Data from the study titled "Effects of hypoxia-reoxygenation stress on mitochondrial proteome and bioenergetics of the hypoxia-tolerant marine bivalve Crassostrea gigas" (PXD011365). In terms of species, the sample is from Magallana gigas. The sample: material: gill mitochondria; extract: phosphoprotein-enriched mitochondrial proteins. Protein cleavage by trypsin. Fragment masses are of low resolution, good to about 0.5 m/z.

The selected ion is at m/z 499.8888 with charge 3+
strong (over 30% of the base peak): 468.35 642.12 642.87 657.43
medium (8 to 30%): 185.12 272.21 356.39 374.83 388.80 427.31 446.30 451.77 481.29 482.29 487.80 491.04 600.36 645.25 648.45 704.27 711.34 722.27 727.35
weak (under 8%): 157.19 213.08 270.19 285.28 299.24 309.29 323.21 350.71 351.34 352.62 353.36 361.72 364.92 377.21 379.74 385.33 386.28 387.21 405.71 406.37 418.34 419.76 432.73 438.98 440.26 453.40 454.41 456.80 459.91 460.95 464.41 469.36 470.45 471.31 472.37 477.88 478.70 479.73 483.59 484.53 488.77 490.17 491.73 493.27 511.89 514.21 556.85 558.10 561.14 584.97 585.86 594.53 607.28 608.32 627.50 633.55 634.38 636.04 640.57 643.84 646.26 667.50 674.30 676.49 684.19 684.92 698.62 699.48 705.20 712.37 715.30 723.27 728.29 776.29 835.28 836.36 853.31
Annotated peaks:
* 607.28 = y(5)
* 722.27 = y(6) +D
* 853.31 = y(7) +M
* 427.31 = y(7)^2
* 270.19 = b(2) +IR
* 514.21 = b(4) +DE
* 645.25 = b(5) +M
* 776.29 = b(6) +M
* 388.80 = b(6)^2
* 446.30 = b(7)^2 +D
* 704.27 = y(6)-H2O
* 487.80 = b(8)-H2O^2
* 608.32 = y(5) 13C
* 646.26 = b(5) 13C
* 705.20 = y(6)-H2O 13C
* 723.27 = y(6) 13C
Best match: IRDEMMDTETEK
ID confidence: 98%
Modifications: none
Elemental formula: C59H100N16O25S2
Calculated mass: 1496.6487 Da
Precursor mass error: -2.8 ppm
Bonds covered: 5 of 11
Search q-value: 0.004
Precursor neutral mass: 1496.645 Da
Order not fixed by the main ion series: I1-R2, D3-E4, T8-K12